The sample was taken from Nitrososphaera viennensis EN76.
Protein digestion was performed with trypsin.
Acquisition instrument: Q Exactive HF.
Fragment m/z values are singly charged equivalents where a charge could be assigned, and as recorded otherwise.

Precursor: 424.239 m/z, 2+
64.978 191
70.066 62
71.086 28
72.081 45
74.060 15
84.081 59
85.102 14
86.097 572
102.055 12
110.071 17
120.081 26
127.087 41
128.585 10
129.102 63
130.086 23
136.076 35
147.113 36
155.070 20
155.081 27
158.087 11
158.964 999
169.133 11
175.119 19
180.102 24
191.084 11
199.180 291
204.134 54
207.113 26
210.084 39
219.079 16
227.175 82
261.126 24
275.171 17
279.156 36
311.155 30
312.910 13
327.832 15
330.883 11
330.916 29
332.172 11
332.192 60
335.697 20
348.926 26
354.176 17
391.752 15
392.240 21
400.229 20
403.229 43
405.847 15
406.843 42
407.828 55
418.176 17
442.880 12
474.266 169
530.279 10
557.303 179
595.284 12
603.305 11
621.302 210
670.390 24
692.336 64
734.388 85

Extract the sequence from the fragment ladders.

The precursor has m/z 424.239 and charge 2+, which gives a neutral mass of 846.463 Da.

y ladder as read from the C-terminus, with water plus a proton (19.018) as the base:
y1 147.113: +128.095 = K
y2 204.134: +57.021 = G
y3 275.171: +71.037 = A
y4 332.192: +57.021 = G
y5 403.229: +71.037 = A
y6 474.266: +71.037 = A
y7 621.302: +147.036 = M(+15.99)
y8 734.388: +113.086 = L/I
MH+ exceeds the last y ion by 113.08, corresponding to L/I

LLM(ox)AAGAGK is the matched peptide, and its calculated mass is 846.463 Da. Caveat: nothing in these steps tells L from I.

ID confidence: 99%
Interpreted peaks: 84.081 Imm-K-17; 86.097 Imm-L/I; 129.102 y1-18; 130.086 y1-17; 147.113 y1; 158.087 y4-17(2+); 191.084 int. M(ox)A-28; 199.180 a2; 204.134 y2; 219.079 int. M(ox)A; 227.175 b2; 261.126 int. LM(ox); 275.171 y3; 279.156 y7-64(2+); 311.155 y7(2+); 332.192 y4; 392.240 p-64(2+); 403.229 y5; 474.266 y6; 557.303 y7-64; 621.302 y7; 670.390 y8-64; 734.388 y8